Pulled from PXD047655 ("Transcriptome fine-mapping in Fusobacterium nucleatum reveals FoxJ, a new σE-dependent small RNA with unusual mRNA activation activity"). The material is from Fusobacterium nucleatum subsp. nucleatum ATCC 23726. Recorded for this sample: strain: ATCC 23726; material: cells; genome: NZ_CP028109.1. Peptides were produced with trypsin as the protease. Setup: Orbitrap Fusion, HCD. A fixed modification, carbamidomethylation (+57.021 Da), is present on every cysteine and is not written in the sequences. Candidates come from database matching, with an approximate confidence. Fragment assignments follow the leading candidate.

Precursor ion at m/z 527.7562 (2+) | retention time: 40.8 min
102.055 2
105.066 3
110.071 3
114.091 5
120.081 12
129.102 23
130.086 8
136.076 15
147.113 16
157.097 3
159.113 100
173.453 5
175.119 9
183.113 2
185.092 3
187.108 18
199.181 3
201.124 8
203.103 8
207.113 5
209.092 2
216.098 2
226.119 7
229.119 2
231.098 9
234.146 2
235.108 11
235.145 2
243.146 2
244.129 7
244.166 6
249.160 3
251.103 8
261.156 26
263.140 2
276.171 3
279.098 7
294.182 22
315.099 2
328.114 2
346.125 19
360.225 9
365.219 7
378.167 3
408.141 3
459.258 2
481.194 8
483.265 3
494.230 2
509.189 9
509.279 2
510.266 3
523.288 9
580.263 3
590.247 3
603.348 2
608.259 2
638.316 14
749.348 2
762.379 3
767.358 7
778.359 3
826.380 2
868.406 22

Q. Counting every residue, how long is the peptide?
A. 9 residues in total.

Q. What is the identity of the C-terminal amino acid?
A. K, that is, lysine.

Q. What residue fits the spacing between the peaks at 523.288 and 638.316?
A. The spacing comes out at 115.028. That corresponds to aspartate (D), residue mass 115.027.

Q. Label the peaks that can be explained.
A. 147.113 (y1) | 261.156 (y2) | 360.225 (y3) | 523.288 (y4) | 638.316 (y5) | 767.358 (y6) | 868.406 (y7) | 187.108 (b2) | 129.102 (y1-H2O) | 130.086 (y1-NH3) | 243.146 (y2-H2O) | 244.129 (y2-NH3) | 749.348 (y6-H2O) | 159.113 (a2) | 183.113 (int(VT-H2O)) | 201.124 (int(VT)) | 203.103 (int(TE-CO)) | 231.098 (int(TE)) | 235.145 (int(YV-CO)) | 251.103 (int(DY-CO)) | 263.140 (int(YV)) | 279.098 (int(DY)) | 328.114 (int(TED-H2O)) | 346.125 (int(TED)) | 378.167 (int(DYV)) | 408.141 (int(EDY)) | 509.189 (int(TEDY)) | 102.055 (imm. E) | 136.076 (imm. Y)

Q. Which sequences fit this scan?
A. SVTEDYVNK
Reliability: 99%

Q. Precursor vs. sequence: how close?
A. Theoretical m/z 527.7562; mass error 0.0 ppm.

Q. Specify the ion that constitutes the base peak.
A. Ion: a2. m/z: 159.113. Corresponds to the first 2 residues (SV), charge 1+, minus CO.

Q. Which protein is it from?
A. Antibiotic biosynthesis monooxygenase (HMPREF0397_0842, D5RCA7), residues 40 to 48.